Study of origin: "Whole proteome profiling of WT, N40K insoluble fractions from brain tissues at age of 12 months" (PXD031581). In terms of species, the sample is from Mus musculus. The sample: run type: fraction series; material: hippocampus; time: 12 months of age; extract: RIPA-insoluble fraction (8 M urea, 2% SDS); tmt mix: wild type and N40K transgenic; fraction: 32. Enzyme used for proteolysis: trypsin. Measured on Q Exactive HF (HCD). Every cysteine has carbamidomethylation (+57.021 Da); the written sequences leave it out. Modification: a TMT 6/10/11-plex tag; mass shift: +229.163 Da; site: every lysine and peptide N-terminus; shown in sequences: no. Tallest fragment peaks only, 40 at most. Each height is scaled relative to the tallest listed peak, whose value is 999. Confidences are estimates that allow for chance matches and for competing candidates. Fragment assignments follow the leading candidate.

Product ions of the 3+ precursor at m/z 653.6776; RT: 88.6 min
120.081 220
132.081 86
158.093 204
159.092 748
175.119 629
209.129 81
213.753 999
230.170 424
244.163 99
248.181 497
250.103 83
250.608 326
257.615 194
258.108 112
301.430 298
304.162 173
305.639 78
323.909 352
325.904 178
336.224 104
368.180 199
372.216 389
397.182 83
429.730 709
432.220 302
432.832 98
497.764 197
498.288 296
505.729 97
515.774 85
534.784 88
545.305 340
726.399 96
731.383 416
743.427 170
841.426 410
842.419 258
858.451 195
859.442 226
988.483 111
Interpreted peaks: 175.119 is y1 +R, 304.162 is y2 +E, 432.220 is y3 +Q, 545.305 is y4 +I, 731.383 is y5 +W, 859.442 is y6 +Q, 988.483 is y7 +E, 743.427 is b4, 372.216 is b4(2+), 858.451 is b5 +D, 429.730 is b5(2+), 158.093 is y1-17, 842.419 is y6-17, 498.288 is b2-17, 726.399 is b4-17, 841.426 is b5-17, 258.108 is int EQ, 159.092 is imm(W), 230.170 is whole tag
Best hit: RELDDLEQWIQER
How sure: confident
Could also be: -
PTMs: only the fixed ones; Molecular formula: C82[13C]4H136N23[15N]O28; Intensity explained: 58%; Backbone bonds with an ion: 9 of 12; Protein: Spectrin beta chain (Sptbn2, Q68FG2); Residues: 1701-1713; Species: Mus musculus; Measured neutral mass: 1958.011 Da